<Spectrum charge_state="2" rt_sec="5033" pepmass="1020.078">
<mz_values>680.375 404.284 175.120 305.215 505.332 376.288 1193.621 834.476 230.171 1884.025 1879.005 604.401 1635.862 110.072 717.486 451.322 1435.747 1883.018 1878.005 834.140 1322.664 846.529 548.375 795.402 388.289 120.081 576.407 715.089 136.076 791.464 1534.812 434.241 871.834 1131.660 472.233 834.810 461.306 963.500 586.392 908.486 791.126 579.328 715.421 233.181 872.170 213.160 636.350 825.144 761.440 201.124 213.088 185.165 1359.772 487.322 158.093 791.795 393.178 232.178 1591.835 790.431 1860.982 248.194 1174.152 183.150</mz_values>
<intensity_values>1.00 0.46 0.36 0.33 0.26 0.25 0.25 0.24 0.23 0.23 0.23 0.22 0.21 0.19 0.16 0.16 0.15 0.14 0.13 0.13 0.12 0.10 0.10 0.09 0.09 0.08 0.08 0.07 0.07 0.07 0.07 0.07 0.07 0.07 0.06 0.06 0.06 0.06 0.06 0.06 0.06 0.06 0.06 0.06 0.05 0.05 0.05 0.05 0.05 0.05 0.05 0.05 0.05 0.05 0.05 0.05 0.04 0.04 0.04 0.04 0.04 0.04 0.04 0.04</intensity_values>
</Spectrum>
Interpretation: (+304.21)-VTVLEGDILDTQYLR
Match confidence: 0.99
Alternatives: nothing close
PTMs: a TMTpro tag on the N-terminus
Elemental formula: C85[13C]7H152N20[15N]2O29
Intensity explained: 60%
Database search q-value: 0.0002
Measured neutral mass: 2038.141 Da
Order not fixed by the main ion series: G6-I8, Q12-L14
Fragment assignments: 680.375 = y(5) | 404.284 = b(1) | 175.120 = y(1) | 305.215 = tag ion | 505.332 = b(2) | 376.288 = a(1) | 1193.621 = y(10) | 604.401 = b(3) | 1635.862 = y(14) | 717.486 = b(4) | 1435.747 = y(12) | 1322.664 = y(11) | 846.529 = b(5) | 795.402 = y(6) | 576.407 = a(3) | 136.076 = Y immonium | 1534.812 = y(13) | 434.241 = y(3)-NH3 | 1131.660 = b(8) | 586.392 = b(3)-H2O | 908.486 = y(7) | 579.328 = y(4) | 213.160 = internal-VL | 201.124 = internal-TV | 185.165 = internal-VL-CO | 1359.772 = b(10) | 487.322 = b(2)-H2O | 158.093 = y(1)-NH3 | 393.178 = internal-TQY

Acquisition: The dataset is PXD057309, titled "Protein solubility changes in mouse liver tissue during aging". The analysed material came from Mus musculus. Liver fractions run on short gels, in-gel trypsin digestion, TMT 18-plex labelling, pooled, basic pH reverse-phase offline fractionation, nano C18 acidic LC-MS/MS (90 min) in data-dependent HCD mode. Conditions of this sample: run type: fraction series; material: liver; fraction: 40. Peptides were produced with trypsin as the protease. Instrument: Orbitrap Exploris 480 (fragmentation by HCD).